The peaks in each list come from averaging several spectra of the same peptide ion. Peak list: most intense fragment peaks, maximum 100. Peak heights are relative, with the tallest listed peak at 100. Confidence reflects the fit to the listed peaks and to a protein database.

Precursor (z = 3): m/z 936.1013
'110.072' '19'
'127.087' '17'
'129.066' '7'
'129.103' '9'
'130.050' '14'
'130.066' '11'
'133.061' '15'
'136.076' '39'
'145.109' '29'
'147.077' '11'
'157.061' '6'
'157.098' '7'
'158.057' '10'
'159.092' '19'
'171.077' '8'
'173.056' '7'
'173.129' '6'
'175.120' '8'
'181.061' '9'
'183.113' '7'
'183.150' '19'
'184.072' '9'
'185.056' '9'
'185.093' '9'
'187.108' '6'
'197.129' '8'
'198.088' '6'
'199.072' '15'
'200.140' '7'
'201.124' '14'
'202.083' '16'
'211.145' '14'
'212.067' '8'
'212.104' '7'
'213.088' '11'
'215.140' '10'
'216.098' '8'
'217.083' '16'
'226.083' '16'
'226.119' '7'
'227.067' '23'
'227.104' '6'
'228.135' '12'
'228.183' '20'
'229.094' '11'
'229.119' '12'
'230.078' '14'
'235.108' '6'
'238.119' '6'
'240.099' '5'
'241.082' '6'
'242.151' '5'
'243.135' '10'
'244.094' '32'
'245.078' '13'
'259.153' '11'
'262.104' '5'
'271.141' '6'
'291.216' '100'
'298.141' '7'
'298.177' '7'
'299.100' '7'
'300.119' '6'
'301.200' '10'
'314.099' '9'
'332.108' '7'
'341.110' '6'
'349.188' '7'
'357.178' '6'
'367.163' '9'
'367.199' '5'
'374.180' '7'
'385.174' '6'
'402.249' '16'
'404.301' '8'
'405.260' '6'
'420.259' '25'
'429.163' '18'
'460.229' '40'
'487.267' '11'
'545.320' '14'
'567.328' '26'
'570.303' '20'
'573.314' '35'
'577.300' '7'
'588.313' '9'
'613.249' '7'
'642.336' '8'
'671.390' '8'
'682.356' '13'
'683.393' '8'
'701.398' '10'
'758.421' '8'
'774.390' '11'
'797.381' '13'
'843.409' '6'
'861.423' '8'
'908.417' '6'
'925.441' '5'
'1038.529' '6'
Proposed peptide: (itraq4)-NSNISNSFDNSLDTDLQDDFEK(itraq4)
Chance of being right: 0.99
Matched intensity: 32%
Bonds covered: 12 of 21
Order taken from the database: S2-N3, S5-N6, F8-D15
Ions assigned:
ion	m/z
y1	291.216
y2	420.259
y3	567.328
y4	682.356
y5	797.381
y6	925.441
y7	1038.529
b1	259.153
b3	460.229
b4	573.314
b6	774.390
b7	861.423
y2-H2O	402.249
y6-NH3	908.417
b5-H2O	642.336
b7-H2O	843.409
a4	545.320
internal-DTD-H2O	314.099
internal-DTD	332.108
internal-DLQ	357.178
whole tag	145.109

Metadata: Sample from Plasmodium falciparum. Which fragmentation method? HCD.